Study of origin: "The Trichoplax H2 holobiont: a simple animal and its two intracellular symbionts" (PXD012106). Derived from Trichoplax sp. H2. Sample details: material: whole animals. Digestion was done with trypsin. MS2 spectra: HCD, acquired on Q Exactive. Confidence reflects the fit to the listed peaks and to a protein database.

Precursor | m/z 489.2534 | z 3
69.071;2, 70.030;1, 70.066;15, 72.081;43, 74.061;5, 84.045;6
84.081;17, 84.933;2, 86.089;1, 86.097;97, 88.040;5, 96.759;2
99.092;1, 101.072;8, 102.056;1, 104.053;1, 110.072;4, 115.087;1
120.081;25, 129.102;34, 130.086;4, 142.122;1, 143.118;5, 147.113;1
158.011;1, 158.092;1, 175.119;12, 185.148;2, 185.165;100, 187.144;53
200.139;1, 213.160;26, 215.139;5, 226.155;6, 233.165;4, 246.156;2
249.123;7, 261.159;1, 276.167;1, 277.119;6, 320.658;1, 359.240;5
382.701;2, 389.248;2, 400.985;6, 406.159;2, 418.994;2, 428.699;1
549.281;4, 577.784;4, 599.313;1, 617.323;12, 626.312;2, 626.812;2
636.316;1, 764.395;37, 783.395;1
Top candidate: TIPKENFSC[Carbamidomethyl]LTR (99%)
Modified residues: carbamidomethylation on C9 | Chemical formula: C63H104N18O20S | Calculated monoisotopic mass: 1464.7395 Da | Precursor mass error: -0.8 ppm | Share of listed intensity explained: 42% | From protein: Malate dehydrogenase (TRIADDRAFT_63987, B3S0L5) | Position in protein: 213-224 | Measured neutral mass: 1464.738 Da
Peaks accounted for:
imm L/I 86.097
a2+ 187.144
imm F 120.081
imm K-NH3 84.081
imm P 70.066
y1+ 175.119
imm E-H2O 84.045
a1+ 74.061
b2+ 215.139
y4+ 549.281
y9++ 577.784
y10++ isotope 626.812
y3+ 389.248
y10++ 626.312
y1-NH3+ 158.092
imm E 102.056
y2+ 276.167
y5+ 636.316